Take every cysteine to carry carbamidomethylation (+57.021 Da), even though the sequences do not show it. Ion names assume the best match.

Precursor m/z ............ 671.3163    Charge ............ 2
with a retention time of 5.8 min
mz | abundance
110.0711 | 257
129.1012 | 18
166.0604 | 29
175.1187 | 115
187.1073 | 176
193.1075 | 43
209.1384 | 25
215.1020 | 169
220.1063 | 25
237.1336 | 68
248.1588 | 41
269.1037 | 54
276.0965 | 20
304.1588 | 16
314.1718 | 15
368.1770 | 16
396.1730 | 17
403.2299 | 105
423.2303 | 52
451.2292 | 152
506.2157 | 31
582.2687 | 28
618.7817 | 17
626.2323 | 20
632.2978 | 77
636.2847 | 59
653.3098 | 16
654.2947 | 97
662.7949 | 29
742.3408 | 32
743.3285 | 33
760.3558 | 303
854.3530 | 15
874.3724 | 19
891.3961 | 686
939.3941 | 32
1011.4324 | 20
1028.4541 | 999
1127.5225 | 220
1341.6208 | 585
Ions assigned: 110.0711 is Imm-H, 175.1187 is y1, 187.1073 is a2, 209.1384 is int(VH-CO), 215.1020 is b2, 237.1336 is int(VH), 269.1037 is int(HM), 304.1588 is y2, 314.1718 is b3, 368.1770 is int(VHM), 403.2299 is y3, 423.2303 is a4, 451.2292 is b4, 506.2157 is y8-NH3^2, 582.2687 is b5, 632.2978 is y5, 662.7949 is p-NH3^2, 742.3408 is y6-H2O, 743.3285 is y6-NH3, 760.3558 is y6, 874.3724 is y7-NH3, 891.3961 is y7, 939.3941 is b8, 1011.4324 is y8-NH3, 1028.4541 is y8, 1127.5225 is y9, 1341.6208 is p
What it could be:
- DVVHMQNDVER - 0.99
Stretches of unproven order: D1-V2, N7-D8

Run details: The enzyme used for digestion was trypsin. The instrument in this experiment was Orbitrap Fusion Lumos.